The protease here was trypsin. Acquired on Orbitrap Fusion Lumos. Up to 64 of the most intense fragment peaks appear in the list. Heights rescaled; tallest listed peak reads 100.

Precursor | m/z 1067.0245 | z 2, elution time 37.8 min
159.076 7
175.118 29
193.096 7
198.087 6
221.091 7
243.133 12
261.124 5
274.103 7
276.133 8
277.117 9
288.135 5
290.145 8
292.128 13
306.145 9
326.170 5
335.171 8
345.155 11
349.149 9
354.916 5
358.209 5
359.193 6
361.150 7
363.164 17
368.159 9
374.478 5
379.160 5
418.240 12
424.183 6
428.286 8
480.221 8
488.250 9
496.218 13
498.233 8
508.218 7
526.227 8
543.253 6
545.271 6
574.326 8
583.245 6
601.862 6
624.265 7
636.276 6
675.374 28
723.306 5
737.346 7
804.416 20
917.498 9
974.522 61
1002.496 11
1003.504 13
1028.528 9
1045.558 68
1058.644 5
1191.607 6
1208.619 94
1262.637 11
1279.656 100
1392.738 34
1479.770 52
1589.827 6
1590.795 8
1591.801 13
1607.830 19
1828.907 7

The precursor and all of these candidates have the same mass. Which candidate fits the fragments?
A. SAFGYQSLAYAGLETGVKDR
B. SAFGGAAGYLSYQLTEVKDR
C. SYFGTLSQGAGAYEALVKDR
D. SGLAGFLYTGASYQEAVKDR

A
The counts of b and y ions that match are 18 for A, 6 for B, 3 for C and 3 for D.

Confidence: firm, 99%
Fragment assignments:
m/z 159.076: b(2)
m/z 175.118: y(1)
m/z 193.096: internal GY-CO
m/z 221.091: internal GY
m/z 243.133: internal LE
m/z 276.133: internal AFG
m/z 288.135: b(3)-H2O
m/z 290.145: y(2)
m/z 292.128: internal YQ
m/z 306.145: b(3)
m/z 335.171: a(4)
m/z 345.155: b(4)-H2O
m/z 349.149: internal GYQ
m/z 361.150: internal YQS-H2O
m/z 363.164: b(4)
m/z 368.159: internal FGY
m/z 379.160: internal YQS
m/z 418.240: y(3)
m/z 496.218: internal FGYQ
m/z 498.233: a(5)
m/z 508.218: b(5)-H2O
m/z 526.227: b(5)
m/z 574.326: y(5)
m/z 636.276: b(6)-H2O
m/z 675.374: y(6)
m/z 723.306: b(7)-H2O
m/z 804.416: y(7)
m/z 917.498: y(8)
m/z 974.522: y(9)
m/z 1028.528: y(10)-NH3
m/z 1045.558: y(10)
m/z 1208.619: y(11)
m/z 1262.637: y(12)-NH3
m/z 1279.656: y(12)
m/z 1392.738: y(13)
m/z 1479.770: y(14)
m/z 1589.827: y(15)-H2O
m/z 1590.795: y(15)-NH3
m/z 1591.801: y(15)-NH3 M+1
m/z 1607.830: y(15)